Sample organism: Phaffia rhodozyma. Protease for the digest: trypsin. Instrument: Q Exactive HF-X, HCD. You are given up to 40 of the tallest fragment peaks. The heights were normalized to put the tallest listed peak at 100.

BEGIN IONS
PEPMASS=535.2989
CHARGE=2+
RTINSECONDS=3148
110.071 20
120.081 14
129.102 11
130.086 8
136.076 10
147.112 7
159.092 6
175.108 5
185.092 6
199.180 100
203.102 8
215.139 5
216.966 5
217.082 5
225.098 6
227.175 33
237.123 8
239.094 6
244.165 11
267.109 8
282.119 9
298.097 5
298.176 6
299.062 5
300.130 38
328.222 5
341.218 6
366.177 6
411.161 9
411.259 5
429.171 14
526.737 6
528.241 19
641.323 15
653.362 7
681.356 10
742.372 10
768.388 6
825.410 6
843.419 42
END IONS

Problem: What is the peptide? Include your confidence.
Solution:
1. LITTIVEHSG	near certain

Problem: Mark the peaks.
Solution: 300.130 is y3, 429.171 is y4, 528.241 is y5, 641.323 is y6, 742.372 is y7, 843.419 is y8, 227.175 is b2, 328.222 is b3, 282.119 is y3-H2O, 411.161 is y4-H2O, 825.410 is y8-H2O, 411.259 is b4-H2O, 199.180 is a2, 175.108 is int TT-CO, 185.092 is int TT-H2O, 203.102 is int TT, 215.139 is int IT, 225.098 is int HS, 267.109 is int EH, 366.177 is int VEH, 110.071 is immonium H

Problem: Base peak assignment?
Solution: m/z 199.180 is identified as a2, representing the first 2 residues (LI), charge 1+, minus CO.